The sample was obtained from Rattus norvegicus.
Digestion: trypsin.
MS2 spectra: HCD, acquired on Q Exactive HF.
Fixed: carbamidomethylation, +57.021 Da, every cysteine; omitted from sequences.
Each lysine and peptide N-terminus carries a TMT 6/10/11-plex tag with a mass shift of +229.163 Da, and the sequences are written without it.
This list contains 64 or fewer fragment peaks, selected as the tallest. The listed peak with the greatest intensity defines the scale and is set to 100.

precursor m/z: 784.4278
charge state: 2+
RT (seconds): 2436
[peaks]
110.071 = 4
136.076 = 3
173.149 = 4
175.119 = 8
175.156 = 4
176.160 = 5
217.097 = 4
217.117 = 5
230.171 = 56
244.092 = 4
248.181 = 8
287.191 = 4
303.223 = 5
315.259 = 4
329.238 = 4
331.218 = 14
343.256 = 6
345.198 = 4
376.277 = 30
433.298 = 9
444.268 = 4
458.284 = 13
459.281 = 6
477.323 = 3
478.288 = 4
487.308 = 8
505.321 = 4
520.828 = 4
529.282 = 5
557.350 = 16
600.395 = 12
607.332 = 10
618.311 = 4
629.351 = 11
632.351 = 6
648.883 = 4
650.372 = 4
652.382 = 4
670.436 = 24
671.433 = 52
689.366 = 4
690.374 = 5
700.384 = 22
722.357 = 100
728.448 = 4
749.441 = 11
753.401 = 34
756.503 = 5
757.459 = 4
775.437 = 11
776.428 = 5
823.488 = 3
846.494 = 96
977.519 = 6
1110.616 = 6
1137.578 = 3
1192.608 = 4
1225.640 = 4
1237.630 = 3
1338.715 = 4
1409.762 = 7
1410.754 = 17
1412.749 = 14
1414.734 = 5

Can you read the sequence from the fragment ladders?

Precursor m/z 784.4278, charge 2+, neutral mass 1566.841 Da.

y series, C-terminal end first, starting from the mass of water plus a proton (19.018):
y1 376.277: +357.259 = K(+229.16)
y2 505.321: +129.044 = E
y3 652.382: +147.061 = F
y4 749.441: +97.059 = P
y5 846.494: +97.053 = P
y 1237.630: +391.136 = a gap (residues unknown)
Gap between the last y ion and the whole peptide (MH+): 330.22 = T with the terminal +229.16

b ladder (N-terminus first), start = proton (1.007):
b1 331.218: +330.211 = T with the terminal +229.16
b2 478.288: +147.070 = F
b3 607.332: +129.044 = E
b4 722.357: +115.025 = D

The spectrum is assigned to TFEDPPFEK, calculated mass 1566.834 Da.

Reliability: very strong
Peak identities: 230.171 whole tag; 303.223 a1+; 331.218 b1+; 376.277 y1+; 478.288 b2+; 487.308 y2-H2O+; 505.321 y2+; 607.332 b3+; 652.382 y3+; 722.357 b4+; 749.441 y4+; 846.494 y5+; 1237.630 y8+